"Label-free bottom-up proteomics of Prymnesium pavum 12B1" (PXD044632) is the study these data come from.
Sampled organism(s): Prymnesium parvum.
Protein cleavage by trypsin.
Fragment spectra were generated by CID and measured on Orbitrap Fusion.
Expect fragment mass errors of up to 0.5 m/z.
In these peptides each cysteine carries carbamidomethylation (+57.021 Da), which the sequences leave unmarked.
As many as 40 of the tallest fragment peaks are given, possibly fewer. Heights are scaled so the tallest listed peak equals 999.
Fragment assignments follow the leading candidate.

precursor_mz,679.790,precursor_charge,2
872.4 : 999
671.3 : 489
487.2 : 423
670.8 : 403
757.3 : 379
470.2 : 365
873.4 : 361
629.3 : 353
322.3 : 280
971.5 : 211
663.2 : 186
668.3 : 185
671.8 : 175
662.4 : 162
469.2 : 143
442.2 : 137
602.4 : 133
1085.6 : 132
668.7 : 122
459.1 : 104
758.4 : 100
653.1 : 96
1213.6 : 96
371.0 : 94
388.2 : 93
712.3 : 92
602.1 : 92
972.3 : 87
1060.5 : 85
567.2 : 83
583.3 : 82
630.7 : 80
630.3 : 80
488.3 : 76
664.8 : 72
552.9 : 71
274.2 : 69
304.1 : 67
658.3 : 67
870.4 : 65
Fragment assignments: 274.2 -> b3 | 304.1 -> y2-H2O | 322.3 -> y2 | 388.2 -> b4 | 469.2 -> y3 or b5-H2O | 470.2 -> b5-NH3 | 487.2 -> b5 | 488.3 -> b5 isotope | 602.4 -> b6 | 629.3 -> y4 | 630.3 -> y4 isotope | 670.8 -> precursor-H2O^2+ | 712.3 -> b7-H2O | 757.3 -> y5 | 758.4 -> y5 isotope | 872.4 -> y6 | 873.4 -> y6 isotope | 971.5 -> y7 | 972.3 -> y7 isotope | 1085.6 -> y8
Interpretation: TGDNVDQCFFR
Assignment confidence: 99%
Runners-up: none
Elemental formula: C57H83N17O20S; Calculated mass: 1357.5721 Da; Taxon: Prymnesium parvum; Stretches of unproven order: T1-D3, C8-F9, F10-R11